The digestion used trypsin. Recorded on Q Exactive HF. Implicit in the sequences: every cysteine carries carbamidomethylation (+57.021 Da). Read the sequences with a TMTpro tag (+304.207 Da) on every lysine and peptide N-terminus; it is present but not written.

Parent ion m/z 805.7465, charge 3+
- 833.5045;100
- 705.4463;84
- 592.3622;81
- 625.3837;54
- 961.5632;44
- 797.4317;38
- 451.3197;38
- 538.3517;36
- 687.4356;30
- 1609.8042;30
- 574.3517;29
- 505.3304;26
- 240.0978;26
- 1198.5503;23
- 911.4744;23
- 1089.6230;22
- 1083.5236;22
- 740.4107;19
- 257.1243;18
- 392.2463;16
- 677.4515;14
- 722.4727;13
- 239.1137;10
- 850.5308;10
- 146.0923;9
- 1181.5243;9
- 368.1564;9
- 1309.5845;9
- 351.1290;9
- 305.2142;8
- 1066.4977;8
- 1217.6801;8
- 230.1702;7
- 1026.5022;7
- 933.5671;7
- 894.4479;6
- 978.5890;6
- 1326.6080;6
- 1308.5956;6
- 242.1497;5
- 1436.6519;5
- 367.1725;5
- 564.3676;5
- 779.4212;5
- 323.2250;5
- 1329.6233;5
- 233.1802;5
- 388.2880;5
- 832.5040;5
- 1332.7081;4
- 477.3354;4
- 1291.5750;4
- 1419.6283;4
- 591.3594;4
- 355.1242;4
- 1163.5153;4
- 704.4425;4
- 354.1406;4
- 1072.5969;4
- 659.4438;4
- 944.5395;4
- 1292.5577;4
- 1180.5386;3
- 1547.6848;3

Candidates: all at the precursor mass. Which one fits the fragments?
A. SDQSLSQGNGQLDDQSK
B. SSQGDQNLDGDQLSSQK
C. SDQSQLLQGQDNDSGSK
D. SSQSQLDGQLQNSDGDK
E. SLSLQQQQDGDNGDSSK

E fits best. Matches among the b and y ions: 3 for A, 2 for B, 6 for C, 2 for D and 19 for E.

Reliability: secure, 99%
Ion assignments:
b(5)+: 833.5045
b(4)+: 705.4463
b(3)+: 592.3622
y(3)+: 625.3837
b(6)+: 961.5632
y(5)+: 797.4317
y(1)+: 451.3197
y(2)+: 538.3517
b(4)-H2O+: 687.4356
b(3)-H2O+: 574.3517
b(2)+: 505.3304
y(9)+: 1198.5503
y(6)+: 911.4744
b(7)+: 1089.6230
y(8)+: 1083.5236
y(4)+: 740.4107
internal-QQ: 257.1243
b(1)+: 392.2463
a(4)+: 677.4515
y(9)-NH3+: 1181.5243
y(10)-NH3+: 1309.5845
tag ion: 305.2142
y(8)-NH3+: 1066.4977
b(8)+: 1217.6801
y(7)+: 1026.5022
a(6)+: 933.5671
y(6)-NH3+: 894.4479
y(10)+: 1326.6080
y(10)-H2O+: 1308.5956
internal-LQ: 242.1497
y(11)-H2O+: 1436.6519
a(3)+: 564.3676
y(5)-H2O+: 779.4212
b(9)+: 1332.7081
a(2)+: 477.3354
b(7)-NH3+: 1072.5969
b(6)-NH3+: 944.5395
y(9)-H2O+: 1180.5386